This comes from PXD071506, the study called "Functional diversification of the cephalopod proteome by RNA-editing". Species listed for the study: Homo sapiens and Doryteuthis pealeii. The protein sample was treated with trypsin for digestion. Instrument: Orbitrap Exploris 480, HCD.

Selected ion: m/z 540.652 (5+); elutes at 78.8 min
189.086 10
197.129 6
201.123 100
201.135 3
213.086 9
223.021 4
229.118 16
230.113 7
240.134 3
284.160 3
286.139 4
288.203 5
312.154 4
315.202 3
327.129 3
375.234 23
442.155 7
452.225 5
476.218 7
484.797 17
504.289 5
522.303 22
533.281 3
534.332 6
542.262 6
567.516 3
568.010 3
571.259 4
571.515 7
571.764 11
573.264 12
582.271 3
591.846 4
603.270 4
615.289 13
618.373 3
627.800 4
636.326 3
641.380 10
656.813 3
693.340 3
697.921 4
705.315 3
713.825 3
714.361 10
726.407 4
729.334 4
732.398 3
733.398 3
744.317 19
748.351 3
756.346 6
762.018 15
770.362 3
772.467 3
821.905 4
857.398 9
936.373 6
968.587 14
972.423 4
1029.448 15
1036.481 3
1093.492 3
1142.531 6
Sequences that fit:
* DLTSPDNDAEKENKLGDIC[+119.0041]FSLR (40%)
Neutral mass: 2698.224 Da
Fragment matches: 189.086 = int TS, 201.123 = a2, 213.086 = int PD, 229.118 = b2, 286.139 = int TSP, 288.203 = y2, 312.154 = b3-H2O, 327.129 = int PDN, 375.234 = y3, 442.155 = int PDND, 504.289 = y4-H2O, 522.303 = y4, 571.764 = y9 2+, 729.334 = y18 3+, 744.317 = y5, 748.351 = y12-H2O 2+, 857.398 = y6, 972.423 = y7, 1029.448 = y8, 1093.492 = y18 2+, 1142.531 = y9